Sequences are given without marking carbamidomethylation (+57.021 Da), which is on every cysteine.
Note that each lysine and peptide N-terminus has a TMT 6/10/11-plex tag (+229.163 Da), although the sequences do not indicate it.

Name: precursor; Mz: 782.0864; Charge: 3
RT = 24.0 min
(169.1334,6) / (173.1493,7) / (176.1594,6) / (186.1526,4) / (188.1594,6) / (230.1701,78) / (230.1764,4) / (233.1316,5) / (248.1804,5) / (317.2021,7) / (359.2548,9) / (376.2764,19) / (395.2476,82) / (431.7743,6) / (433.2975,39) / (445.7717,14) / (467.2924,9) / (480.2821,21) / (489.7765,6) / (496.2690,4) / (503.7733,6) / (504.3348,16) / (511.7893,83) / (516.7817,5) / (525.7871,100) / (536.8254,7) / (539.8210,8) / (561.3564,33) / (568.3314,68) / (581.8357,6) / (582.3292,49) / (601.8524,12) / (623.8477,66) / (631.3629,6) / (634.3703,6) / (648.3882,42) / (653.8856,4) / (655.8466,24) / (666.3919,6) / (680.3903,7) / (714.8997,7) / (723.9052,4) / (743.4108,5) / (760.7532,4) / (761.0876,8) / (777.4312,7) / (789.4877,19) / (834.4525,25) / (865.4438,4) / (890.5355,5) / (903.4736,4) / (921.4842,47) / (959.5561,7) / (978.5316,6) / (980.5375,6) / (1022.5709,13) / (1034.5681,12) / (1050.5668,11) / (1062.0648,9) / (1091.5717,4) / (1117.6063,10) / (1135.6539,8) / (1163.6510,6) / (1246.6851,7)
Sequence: SKDTCIM(+15.99)ISGESGAGK
Estimated probability: 99%
Precursor mass error: -0.4 ppm
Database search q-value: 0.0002
Source protein: Unconventional myosin-Id (Myo1d, Q63357)
Organism: Rattus norvegicus
Observed mass: 2343.237 Da
Stretches of unproven order: K2-D3
Ion assignments:
* 525.7871 = b(5)++
* 395.2476 = b(3)++
* 230.1701 = cleaved tag
* 582.3292 = b(6)++
* 921.4842 = y(8)
* 648.3882 = y(5)
* 433.2975 = y(2)
* 561.3564 = y(4)
* 834.4525 = y(7)
* 655.8466 = b(7)++
* 376.2764 = y(1)
* 789.4877 = b(3)
* 504.3348 = y(3)
* 445.7717 = b(4)++
* 1022.5709 = a(5)
* 1034.5681 = y(9)
* 1050.5668 = b(5)
* 1117.6063 = y(10)-CH4SO
* 761.0876 = parent-CH4SO+++ M+1
* 1135.6539 = a(6)
* 1246.6851 = b(7)-CH4SO
* 777.4312 = y(6)
* 317.2021 = b(1)
* 1163.6510 = b(6)
* 631.3629 = y(5)-NH3
* 890.5355 = b(4)
* 516.7817 = b(5)-H2O++
* 903.4736 = y(8)-H2O
* 760.7532 = parent-CH4SO+++

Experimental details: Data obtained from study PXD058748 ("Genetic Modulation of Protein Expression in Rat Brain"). Source organism: Rattus norvegicus. Experimental condition: material: whole brain. The protease here was trypsin. Measured on Orbitrap Fusion (HCD).